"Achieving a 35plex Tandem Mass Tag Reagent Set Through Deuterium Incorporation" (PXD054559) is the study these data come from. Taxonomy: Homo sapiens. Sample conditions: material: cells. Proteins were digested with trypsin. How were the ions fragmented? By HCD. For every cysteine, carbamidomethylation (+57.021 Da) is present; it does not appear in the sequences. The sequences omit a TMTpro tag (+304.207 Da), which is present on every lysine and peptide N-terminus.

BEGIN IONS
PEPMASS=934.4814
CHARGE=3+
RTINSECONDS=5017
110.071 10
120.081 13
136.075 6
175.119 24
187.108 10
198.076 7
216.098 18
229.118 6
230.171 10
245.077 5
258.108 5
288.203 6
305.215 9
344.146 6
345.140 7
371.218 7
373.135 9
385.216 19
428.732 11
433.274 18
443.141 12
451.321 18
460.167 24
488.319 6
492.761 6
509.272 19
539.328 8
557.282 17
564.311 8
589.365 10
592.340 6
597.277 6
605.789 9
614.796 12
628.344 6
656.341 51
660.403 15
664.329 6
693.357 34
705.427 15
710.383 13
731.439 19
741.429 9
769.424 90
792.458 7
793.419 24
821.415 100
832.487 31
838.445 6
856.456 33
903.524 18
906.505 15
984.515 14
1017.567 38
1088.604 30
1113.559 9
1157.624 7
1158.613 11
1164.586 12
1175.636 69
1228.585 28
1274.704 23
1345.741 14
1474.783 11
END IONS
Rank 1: GM[Oxidation]FLSQEDVEAVSANATAATTVLR
Estimated probability: 0.99
PTMs: oxidation on M2; Elemental formula: C113[13C]7H198N30[15N]2O42S; Error: -0.5 ppm; Explained intensity: 67%; Backbone bonds with an ion: 21 of 23; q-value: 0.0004; From protein: REST corepressor 1 (RCOR1, Q9UKL0); Species: Homo sapiens; Neutral mass: 2800.422 Da; Residues the ladder does not order: G1-M2, T21-V22
Ion assignments: y1 (175.119), y2 (288.203), y4 (488.319), y5 (589.365), y6 (660.403), y7 (731.439), y8 (832.487), y9 (903.524), y10 (1017.567), y11 (1088.604), y12 (1175.636), y13 (1274.704), y14 (1345.741), y15 (1474.783), b2 (509.272), b3 (656.341), b4 (769.424), b5 (856.456), b6 (984.515), b7 (1113.559), b8 (1228.585), y12-H2O (1157.624), y12-NH3 (1158.613), b3-CH4SO (592.340), b4-CH4SO (705.427), b5-CH4SO (792.458), b5-H2O (838.445), b8-CH4SO (1164.586), a3 (628.344), a4 (741.429), internal-VS (187.108), internal-SQ (216.098), internal-VE (229.118), internal-ED (245.077), internal-QE (258.108), internal-EDV (344.146), internal-SQE (345.140), internal-QED (373.135), internal-SQED (460.167), Imm-F (120.081), tag ion (305.215)